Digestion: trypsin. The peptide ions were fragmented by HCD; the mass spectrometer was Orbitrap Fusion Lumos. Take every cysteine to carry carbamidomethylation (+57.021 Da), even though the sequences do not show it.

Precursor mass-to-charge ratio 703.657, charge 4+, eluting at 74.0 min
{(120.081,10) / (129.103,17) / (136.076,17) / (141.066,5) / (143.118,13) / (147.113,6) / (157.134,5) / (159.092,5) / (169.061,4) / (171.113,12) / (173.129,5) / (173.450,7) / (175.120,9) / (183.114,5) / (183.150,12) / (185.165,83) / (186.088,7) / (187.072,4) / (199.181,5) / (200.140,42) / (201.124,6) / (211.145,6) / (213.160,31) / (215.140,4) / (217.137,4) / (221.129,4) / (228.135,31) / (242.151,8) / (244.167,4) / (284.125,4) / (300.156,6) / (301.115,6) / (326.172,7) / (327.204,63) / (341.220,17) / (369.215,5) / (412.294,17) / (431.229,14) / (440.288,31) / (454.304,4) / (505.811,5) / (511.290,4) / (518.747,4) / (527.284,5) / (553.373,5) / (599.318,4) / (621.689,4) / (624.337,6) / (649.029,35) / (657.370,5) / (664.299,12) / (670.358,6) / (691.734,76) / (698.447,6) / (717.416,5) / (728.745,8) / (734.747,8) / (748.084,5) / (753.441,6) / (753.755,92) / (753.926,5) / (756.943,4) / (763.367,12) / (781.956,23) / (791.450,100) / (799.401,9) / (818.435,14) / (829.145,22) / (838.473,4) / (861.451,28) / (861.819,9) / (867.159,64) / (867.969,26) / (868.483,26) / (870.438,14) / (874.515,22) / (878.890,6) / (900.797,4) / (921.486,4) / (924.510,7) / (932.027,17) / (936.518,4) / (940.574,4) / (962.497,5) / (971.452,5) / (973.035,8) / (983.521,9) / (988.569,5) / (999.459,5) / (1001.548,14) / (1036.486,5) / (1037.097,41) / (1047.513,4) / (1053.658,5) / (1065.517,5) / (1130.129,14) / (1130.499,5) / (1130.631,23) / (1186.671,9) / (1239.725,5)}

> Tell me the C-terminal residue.
Arginine, written R.

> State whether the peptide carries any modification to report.
Nope.

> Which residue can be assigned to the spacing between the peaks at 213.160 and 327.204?
The observed gap, 114.044, agrees with the residue mass of asparagine (N), 114.043.

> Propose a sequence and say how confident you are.
VINILGEPIDGKGPIIGDRINLPLER
Confidence: 99%

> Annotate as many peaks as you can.
143.118 int(LG-CO)
169.061 int(GE-H2O)
171.113 int(LG)
175.120 y1
183.150 int(PI-CO)
185.165 a2
187.072 int(GE)
200.140 int(IN-CO)
211.145 int(PI)
213.160 b2
228.135 int(IN)
284.125 int(GEP)
300.156 int(LGE)
326.172 int(PID)
327.204 b3
341.220 int(INI)
412.294 a4
440.288 b4
454.304 int(INIL)
505.811 y8^2
511.290 int(PIDGK)
553.373 b5
621.689 y17^3
691.734 y19^3
734.747 y20^3
753.441 y13^2
753.755 y21^3
781.956 y14^2
791.450 y22^3
829.145 y23^3
867.159 y24^3
874.515 y16^2
932.027 y17^2
988.569 y18^2
1037.097 y19^2
1130.129 y21^2
1130.631 y21^2 iso1
1186.671 y22^2

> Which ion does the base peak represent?
For m/z 791.450, the assignment is y22^3: the last 22 residues (LGEPIDGKGPIIGDRINLPLER), charge 3+.

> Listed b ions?
b2, b3, b4 and b5.